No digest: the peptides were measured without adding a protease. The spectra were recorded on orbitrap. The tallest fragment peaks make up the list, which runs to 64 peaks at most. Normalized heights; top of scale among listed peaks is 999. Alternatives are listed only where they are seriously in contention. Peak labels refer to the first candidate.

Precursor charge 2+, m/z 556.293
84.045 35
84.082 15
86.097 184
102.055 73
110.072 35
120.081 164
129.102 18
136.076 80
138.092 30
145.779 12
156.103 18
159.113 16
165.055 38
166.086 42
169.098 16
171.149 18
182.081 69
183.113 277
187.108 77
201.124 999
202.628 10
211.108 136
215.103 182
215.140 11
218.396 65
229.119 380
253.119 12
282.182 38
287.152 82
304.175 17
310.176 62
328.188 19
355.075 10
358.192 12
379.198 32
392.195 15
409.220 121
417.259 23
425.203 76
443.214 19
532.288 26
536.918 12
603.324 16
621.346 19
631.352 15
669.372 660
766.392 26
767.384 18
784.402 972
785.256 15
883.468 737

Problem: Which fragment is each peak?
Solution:
ion	m/z
imm(E-H2O)	84.05
imm(L/I)	86.10
a1+	102.06
imm(F)	120.08
imm(Y)	136.08
y1+	182.08
int VD-CO	187.11
a2+	201.12
b2-H2O+	211.11
int VD	215.10
b2+	229.12
y2+	253.12
int FR	304.18
b3-H2O+	310.18
b3+	328.19
y3-NH3+	392.20
y3+	409.22
int LFR	417.26
b4-H2O+	425.20
b4+	443.21
int DLFR	532.29
y5+	669.37
y6-H2O+	766.39
y6+	784.40
y7+	883.47

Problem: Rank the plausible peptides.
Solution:
#1 EVVDLFRAY	99%